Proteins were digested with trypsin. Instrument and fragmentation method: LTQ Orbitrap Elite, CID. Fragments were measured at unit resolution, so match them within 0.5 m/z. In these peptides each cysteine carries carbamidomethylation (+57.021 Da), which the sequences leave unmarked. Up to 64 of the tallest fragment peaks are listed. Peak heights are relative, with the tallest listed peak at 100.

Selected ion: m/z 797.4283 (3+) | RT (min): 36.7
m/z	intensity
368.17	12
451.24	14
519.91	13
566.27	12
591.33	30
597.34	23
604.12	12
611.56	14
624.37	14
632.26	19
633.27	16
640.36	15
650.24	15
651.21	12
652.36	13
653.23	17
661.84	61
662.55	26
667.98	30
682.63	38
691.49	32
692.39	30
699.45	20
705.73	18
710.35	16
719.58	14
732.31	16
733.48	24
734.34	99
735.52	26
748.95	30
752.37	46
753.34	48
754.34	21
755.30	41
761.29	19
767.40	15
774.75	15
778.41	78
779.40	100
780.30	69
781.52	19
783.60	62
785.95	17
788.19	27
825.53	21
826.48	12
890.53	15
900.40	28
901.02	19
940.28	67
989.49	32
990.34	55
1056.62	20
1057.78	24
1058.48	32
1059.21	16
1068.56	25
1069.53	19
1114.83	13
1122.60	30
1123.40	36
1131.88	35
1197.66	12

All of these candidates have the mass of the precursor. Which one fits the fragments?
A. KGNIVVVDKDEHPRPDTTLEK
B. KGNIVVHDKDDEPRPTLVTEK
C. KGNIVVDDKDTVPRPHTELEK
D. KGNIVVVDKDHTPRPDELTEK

A; KGNIVVVDKDEHPRPDTTLEK. Totals of matched b and y ions: 19 for A, 9 for B, 8 for C and 16 for D.

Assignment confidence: high
Labelled peaks: y16++ (940.28), y13++ (783.60), y11++ (661.84), y20++ (1131.88), b19++ (1058.48), y17++ (989.49), b12++ (667.98), b20++ or y20-H2O++ (1122.60), y5 (591.33), b16++ (900.40), b10 (1068.56), y10++ (597.34), b8 (825.53), y9 (1056.62), b10 iso1 (1069.53), b7 or y12-H2O++ (710.35), y15++ (890.53), b6 (611.56), y12++ (719.58), b11 (1197.66), b8 iso1 (826.48)